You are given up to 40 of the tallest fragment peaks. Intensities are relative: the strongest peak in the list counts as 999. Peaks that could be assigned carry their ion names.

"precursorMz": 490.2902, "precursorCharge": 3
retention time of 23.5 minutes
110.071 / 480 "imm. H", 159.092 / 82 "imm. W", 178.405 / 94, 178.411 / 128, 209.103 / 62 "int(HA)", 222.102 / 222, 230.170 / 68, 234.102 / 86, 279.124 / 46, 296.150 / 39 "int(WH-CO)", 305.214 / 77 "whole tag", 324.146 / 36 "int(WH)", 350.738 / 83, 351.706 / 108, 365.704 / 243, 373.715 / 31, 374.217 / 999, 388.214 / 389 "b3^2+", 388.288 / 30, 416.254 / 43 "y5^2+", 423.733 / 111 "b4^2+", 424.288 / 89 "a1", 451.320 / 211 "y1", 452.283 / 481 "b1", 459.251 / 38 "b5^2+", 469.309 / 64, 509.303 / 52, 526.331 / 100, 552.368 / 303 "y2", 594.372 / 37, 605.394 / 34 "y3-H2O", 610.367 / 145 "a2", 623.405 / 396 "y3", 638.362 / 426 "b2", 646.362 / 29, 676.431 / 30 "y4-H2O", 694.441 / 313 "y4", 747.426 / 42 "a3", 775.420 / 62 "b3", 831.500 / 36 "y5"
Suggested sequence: (+304.21)-FWHAATK(+304.21)
Chance of being right: 99%
Mods: a TMTpro tag on the N-terminus and a TMTpro tag on K7 | Source protein: Protein RER1 (RER1, O15258) | Measured neutral mass: 1467.849 Da

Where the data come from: organism=Homo sapiens. The sample: strain: HCT116; material: cell lysate; extract: soluble fraction after 48-58 °C heat gradient; multiplexed treatments: water control, O-acetyl-ADP-ribose, ADP-ribose, nicotinamide, NAD, AMP (1 mM each). The sample was digested using trypsin. Acquisition details: instrument Orbitrap Fusion Lumos, fragmentation HCD.